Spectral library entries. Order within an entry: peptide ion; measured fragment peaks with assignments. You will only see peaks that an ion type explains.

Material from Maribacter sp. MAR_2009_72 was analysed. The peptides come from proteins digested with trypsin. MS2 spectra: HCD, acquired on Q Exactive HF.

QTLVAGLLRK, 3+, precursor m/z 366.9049
1) mz 84.0447 ab 0.13 ann immonium Q-NH3
2) mz 84.0810 ab 0.25 ann immonium K-NH3
3) mz 86.0967 ab 1.00 ann immonium L/I
4) mz 101.0710 ab 0.04 ann a1
5) mz 129.1021 ab 0.27 ann y1-H2O
6) mz 130.0863 ab 0.11 ann y1-NH3
7) mz 143.1176 ab 0.12 ann VA-CO internal
8) mz 147.1126 ab 0.14 ann y1
9) mz 171.1128 ab 0.06 ann VA internal
10) mz 187.1449 ab 0.03 ann TL-CO internal
11) mz 197.1282 ab 0.03 ann TL-H2O internal
12) mz 212.1025 ab 0.05 ann b2-H2O
13) mz 215.1389 ab 0.03 ann TL internal
14) mz 265.1953 ab 0.04 ann y4²⁺
15) mz 293.7055 ab 0.08 ann y5²⁺
16) mz 303.2133 ab 0.08 ann y2
17) mz 325.1861 ab 0.06 ann b3-H2O
18) mz 329.2225 ab 0.14 ann y6²⁺
19) mz 360.9016 ab 0.04 ann p-H2O³⁺
20) mz 378.7579 ab 0.07 ann y7²⁺
21) mz 416.2979 ab 0.12 ann y3
22) mz 424.2551 ab 0.07 ann b4-H2O
23) mz 552.3115 ab 0.05 ann b6-H2O
24) mz 586.4009 ab 0.16 ann y5
25) mz 657.4362 ab 0.16 ann y6
Estimated probability: 99%